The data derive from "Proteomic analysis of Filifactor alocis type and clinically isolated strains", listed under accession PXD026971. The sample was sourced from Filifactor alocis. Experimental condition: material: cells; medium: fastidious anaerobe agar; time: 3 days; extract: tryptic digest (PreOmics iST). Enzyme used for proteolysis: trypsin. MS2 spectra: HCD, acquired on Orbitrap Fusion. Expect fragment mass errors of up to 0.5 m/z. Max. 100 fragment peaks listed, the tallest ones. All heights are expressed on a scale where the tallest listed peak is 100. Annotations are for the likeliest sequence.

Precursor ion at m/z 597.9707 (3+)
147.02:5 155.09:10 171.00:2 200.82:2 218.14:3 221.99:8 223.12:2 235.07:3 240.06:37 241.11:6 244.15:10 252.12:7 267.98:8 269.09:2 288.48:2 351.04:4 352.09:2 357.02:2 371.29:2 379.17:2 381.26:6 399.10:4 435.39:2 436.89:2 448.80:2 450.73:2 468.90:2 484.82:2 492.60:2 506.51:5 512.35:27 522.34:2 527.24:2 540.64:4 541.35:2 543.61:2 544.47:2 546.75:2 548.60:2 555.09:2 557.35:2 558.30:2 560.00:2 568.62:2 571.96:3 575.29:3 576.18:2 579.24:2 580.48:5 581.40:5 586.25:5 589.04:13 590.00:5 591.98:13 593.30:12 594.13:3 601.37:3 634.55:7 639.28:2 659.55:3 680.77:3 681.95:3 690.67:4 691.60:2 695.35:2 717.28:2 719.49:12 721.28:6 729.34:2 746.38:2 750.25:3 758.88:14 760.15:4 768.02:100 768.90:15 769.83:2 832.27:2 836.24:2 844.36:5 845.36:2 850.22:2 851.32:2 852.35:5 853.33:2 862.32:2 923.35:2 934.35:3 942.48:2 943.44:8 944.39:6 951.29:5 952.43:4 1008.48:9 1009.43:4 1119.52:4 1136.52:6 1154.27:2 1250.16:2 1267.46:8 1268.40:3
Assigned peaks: 147.02 = y1, 218.14 = y2, 381.26 = y3, 593.30 = y5, 721.28 = y6, 1008.48 = y9, 1136.52 = y10, 719.49 = y13++, 768.02 = y14++, 512.35 = y14+++, 942.48 = b9, 575.29 = y5-H2O, 1119.52 = y10-NH3, 758.88 = y14-H2O++, 240.06 = b2-H2O, 639.28 = b6-NH3, 594.13 = y5 M+1, 1009.43 = y9 M+1
Candidates, best first: {"EKPGIMQGTEKPDYAK": "confident, 99%"}
Elemental formula: C78H126N20O26S
Monoisotopic mass: 1790.8873 Da
Share of listed intensity explained: 46%
Backbone bonds with an ion: 10 of 15
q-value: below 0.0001
Observed mass: 1790.890 Da